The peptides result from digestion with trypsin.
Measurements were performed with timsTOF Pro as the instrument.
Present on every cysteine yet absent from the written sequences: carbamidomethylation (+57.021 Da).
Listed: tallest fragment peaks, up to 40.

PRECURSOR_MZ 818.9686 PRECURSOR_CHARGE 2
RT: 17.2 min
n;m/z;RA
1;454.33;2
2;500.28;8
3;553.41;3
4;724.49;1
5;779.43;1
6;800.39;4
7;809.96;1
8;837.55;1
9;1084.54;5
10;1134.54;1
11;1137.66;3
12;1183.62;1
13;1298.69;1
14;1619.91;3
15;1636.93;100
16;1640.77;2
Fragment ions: 500.28 y4; 800.39 y7; 1084.54 y10; 1183.62 y11; 454.33 b4; 553.41 b5; 837.55 b8; 1137.66 b11; 809.96 p-H2O++; 1636.93 p
Suggested sequence: KVILVGNLGQDPEVR
Match probability: 0.90
Calculated mass: 1635.9308 Da
Error: -5.0 ppm
Bonds covered: 4 of 14
Specificity: one end was not made by the enzyme